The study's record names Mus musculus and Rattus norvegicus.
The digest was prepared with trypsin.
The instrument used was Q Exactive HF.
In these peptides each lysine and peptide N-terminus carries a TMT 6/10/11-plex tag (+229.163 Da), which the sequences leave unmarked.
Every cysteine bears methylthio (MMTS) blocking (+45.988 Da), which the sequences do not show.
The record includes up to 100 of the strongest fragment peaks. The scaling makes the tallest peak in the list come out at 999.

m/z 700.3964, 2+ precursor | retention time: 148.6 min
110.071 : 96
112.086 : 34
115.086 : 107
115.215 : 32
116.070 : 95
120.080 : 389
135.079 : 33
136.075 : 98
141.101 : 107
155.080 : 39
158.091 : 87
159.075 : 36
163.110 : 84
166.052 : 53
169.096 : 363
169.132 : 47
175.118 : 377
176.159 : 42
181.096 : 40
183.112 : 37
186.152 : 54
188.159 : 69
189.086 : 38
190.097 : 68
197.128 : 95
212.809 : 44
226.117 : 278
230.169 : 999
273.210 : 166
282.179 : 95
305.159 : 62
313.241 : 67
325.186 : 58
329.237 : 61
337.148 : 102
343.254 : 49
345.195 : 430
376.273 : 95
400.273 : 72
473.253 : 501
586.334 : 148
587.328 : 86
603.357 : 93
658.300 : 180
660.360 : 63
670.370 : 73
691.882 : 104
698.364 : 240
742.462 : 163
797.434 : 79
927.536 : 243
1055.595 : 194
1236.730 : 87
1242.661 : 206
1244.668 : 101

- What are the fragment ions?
  - 175.118: y1
- 603.357: y5
- 927.536: y8
- 1055.595: y9
- 345.195: b1
- 473.253: b2
- 698.364: b4
- 797.434: b5
- 158.091: y1-NH3
- 305.159: y2-NH3
- 586.334: y5-NH3
- 670.370: a4
- 691.882: parent-NH3²⁺
- 282.179: PAI internal
- 325.186: PQV internal
- 112.086: Imm-R-NH3
- 120.080: Imm-F
- 230.169: tag ion

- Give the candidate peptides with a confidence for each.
  #1 DQPQVPAIFR (prob. 0.99)